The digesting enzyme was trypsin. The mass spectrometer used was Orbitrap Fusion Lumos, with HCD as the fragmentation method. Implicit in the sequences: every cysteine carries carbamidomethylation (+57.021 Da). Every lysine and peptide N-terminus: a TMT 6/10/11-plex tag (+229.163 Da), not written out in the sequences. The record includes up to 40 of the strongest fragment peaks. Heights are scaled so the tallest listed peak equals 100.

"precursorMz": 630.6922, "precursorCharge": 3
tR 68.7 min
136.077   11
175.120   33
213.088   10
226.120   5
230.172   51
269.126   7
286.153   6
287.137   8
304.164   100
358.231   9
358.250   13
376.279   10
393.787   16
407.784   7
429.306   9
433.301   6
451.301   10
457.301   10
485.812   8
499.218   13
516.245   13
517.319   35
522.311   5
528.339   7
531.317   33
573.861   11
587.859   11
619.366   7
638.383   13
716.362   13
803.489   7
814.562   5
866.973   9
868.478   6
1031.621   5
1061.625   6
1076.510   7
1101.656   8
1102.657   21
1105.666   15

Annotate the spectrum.
175.120 y1, 304.164 y2, 516.245 y4, 716.362 y6, 1076.510 y9, 358.250 b3++, 814.562 b4, 407.784 b4++, 451.301 b5++, 1061.625 b6, 531.317 b6++, 587.859 b7++, 638.383 b8++, 286.153 y2-H2O, 287.137 y2-NH3, 499.218 y4-NH3, 522.311 b6-H2O++, 213.088 internal-PD, 230.172 intact tag

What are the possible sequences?
KAGVSCITVPDER (confidence 0.99)

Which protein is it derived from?
D-amino-acid transaminase (Dhaf_4429, B8FVN2), residues 131 to 143.

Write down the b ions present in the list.
b3, b4, b5, b6, b7 and b8.

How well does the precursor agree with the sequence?
The theoretical value, m/z 630.6888, yields a relative error of +5.4 ppm.

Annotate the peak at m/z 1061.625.
m/z 1061.625 is due to b6, that is, the first 6 residues (KAGVSC), charge 1+.